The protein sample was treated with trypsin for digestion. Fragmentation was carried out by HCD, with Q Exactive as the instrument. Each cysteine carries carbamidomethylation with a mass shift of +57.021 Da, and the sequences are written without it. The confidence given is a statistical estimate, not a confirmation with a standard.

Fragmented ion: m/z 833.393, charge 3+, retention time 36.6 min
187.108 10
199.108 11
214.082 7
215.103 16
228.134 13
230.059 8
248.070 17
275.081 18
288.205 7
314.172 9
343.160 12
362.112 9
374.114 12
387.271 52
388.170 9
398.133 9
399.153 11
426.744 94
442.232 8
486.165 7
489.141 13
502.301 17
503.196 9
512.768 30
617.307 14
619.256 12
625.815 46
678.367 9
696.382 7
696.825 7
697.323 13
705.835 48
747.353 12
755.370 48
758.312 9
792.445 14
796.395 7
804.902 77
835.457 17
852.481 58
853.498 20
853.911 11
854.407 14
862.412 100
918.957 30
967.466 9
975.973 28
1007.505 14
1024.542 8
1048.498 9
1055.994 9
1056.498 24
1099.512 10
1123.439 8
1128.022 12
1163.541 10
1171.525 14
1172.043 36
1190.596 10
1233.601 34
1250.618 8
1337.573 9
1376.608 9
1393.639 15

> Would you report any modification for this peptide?
Yes. What should be reported: deamidation on N16.

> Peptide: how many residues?
Length: 23 residues.

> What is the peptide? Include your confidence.
GVSGSCNIDVVCPEGN[Deamidated]GHRDVIR
Probability correct: 98%

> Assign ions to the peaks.
187.11 -> internal-VS | 215.10 -> internal-DV | 228.13 -> internal-NI | 230.06 -> internal-SC-H2O | 248.07 -> internal-SC | 275.08 -> internal-CN | 288.21 -> y2 | 314.17 -> internal-DVV | 343.16 -> internal-NID | 362.11 -> internal-SCN | 387.27 -> y3 | 399.15 -> internal-PEGN[Deamidated] | 426.74 -> y7++ | 442.23 -> internal-NIDV | 502.30 -> y4 | 503.20 -> internal-CNID | 512.77 -> y9++ | 617.31 -> y11-NH3++ | 625.82 -> y11++ | 696.83 -> y12-H2O++ | 697.32 -> y12-NH3++ | 705.84 -> y12++ | 755.37 -> y13++ | 758.31 -> b8-NH3 | 796.40 -> y14-NH3++ | 804.90 -> y14++ | 835.46 -> y7-NH3 | 852.48 -> y7 | 853.91 -> y15-NH3++ | 854.41 -> y15-NH3++ 13C | 862.41 -> y15++ | 918.96 -> y16++ | 967.47 -> y17-NH3++ | 975.97 -> y17++ | 1007.51 -> y9-NH3 | 1024.54 -> y9 | 1055.99 -> y18++ | 1099.51 -> y19++ | 1128.02 -> y20++ | 1171.53 -> y21++ | 1233.60 -> y11-NH3 | 1250.62 -> y11 | 1393.64 -> y12-NH3

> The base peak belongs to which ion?
m/z 862.412 corresponds to y15++, i.e. the last 15 residues (DVVCPEGNGHRDVIR), charge 2+.

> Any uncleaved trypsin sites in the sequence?
Yes, 1; the enzyme did not cut after R19.

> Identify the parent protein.
Lysyl endopeptidase (Q7M135, Lysobacter enzymogenes), residues 1 to 23.

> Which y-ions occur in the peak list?
y2, y3, y4, y7, y9, y11, y12, y13, y14, y15, y16, y17, y18, y19, y20 and y21.